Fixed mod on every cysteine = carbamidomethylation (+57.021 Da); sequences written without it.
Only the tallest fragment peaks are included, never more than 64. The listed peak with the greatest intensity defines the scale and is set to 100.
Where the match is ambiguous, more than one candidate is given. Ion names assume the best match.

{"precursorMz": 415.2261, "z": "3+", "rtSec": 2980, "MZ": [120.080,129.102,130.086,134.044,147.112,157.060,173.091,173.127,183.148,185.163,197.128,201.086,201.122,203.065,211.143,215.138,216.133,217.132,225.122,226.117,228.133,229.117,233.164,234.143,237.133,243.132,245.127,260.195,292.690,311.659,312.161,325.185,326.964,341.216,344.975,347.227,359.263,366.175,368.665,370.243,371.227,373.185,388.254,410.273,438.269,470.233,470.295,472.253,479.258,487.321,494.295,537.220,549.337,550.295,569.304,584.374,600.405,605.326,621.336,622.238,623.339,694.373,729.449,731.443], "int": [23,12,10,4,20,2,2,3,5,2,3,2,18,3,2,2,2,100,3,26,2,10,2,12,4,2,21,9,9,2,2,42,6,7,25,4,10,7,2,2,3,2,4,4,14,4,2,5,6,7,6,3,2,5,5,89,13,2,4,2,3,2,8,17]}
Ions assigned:
* 147.112 = y1
* 234.143 = y2
* 347.227 = y3
* 494.295 = y4
* 623.339 = y5
* 694.373 = y6
* 237.133 = b2
* 366.175 = b3
* 479.258 = b4
* 550.295 = b5
* 621.336 = b6
* 129.102 = y1-H2O
* 130.086 = y1-NH3
* 216.133 = y2-H2O
* 605.326 = y5-H2O
* 120.080 = F immonium
Proposed sequence: VHELAAEFISK (0.99)
Error: -3.5 ppm
Matched intensity: 19%
Bond coverage: 9 of 10
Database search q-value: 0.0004
Taxon: Mus musculus
Order not shown by the fragments: V1-H2

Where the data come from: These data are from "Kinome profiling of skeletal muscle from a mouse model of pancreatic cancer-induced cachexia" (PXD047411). Species: Mus musculus. enzyme=trypsin. The fragmentation method was HCD, and the measurements were made on Q Exactive HF.